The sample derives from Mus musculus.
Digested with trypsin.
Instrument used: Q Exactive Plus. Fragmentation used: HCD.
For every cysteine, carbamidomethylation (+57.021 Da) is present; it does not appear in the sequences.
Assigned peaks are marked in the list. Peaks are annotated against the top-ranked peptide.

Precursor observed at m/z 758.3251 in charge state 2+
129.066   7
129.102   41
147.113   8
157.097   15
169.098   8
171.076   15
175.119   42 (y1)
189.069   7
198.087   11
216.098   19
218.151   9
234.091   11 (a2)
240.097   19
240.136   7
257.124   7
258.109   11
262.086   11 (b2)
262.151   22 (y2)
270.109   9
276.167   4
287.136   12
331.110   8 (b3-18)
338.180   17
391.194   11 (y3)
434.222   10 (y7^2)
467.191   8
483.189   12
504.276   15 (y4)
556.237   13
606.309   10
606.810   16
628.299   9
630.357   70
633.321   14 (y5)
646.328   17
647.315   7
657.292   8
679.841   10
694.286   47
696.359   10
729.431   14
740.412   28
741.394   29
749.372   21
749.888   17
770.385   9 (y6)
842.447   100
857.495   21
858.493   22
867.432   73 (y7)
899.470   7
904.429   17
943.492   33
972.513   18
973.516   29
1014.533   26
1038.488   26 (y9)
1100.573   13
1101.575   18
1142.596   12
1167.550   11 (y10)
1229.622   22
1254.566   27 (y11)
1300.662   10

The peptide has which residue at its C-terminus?
Arginine (R).

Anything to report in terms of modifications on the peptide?
None.

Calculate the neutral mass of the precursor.
1514.636 Da [(m/z − 1.00728) × 2].

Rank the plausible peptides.
CTSEGNPHELESR
Certainty: firm, 99%
Close rivals: n/a

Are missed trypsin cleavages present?
It has none.

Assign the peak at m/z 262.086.
For m/z 262.086, the assignment is b2: the first 2 residues (CT), charge 1+.